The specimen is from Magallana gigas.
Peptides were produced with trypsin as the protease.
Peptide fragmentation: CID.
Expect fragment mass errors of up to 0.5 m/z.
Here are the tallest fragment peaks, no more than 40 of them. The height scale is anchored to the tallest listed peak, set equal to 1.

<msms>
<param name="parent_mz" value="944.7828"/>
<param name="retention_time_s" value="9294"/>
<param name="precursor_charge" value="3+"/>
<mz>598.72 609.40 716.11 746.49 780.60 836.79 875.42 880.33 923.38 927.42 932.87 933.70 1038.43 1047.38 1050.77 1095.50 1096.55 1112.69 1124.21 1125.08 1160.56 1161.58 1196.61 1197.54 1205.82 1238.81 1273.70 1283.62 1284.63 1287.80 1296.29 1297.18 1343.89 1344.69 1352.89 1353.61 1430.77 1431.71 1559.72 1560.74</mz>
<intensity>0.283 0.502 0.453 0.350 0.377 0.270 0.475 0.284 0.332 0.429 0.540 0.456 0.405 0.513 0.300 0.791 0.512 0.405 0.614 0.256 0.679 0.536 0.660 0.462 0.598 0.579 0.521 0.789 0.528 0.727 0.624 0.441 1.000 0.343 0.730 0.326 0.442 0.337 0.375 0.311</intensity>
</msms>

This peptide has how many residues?
24 residues.

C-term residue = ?
Lysine [K].

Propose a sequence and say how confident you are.
KIDNDFANELIEFSTGYEHGEYIK
Posterior probability: 0.99
Runners-up: -

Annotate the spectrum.
598.72 y10++ | 609.40 y5 | 716.11 y12++ | 746.49 y6 | 780.60 y13++ | 836.79 y14++ | 875.42 y7 | 1038.43 y8 | 1047.38 b9 | 1050.77 y18++ | 1095.50 y9 | 1096.55 y9 M+1 | 1112.69 b19++ | 1124.21 y19++ | 1160.56 b10 | 1161.58 b10 M+1 | 1196.61 y10 | 1197.54 y10 M+1 | 1205.82 b21++ | 1238.81 y21++ | 1273.70 b11 | 1283.62 y11 | 1284.63 y11 M+1 | 1296.29 y22++ | 1343.89 b23++ | 1352.89 y23++ | 1430.77 y12 | 1431.71 y12 M+1 | 1559.72 y13 | 1560.74 y13 M+1

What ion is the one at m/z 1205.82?
The m/z 1205.82 peak is b21++, meaning the first 21 residues (KIDNDFANELIEFSTGYEHGE), charge 2+.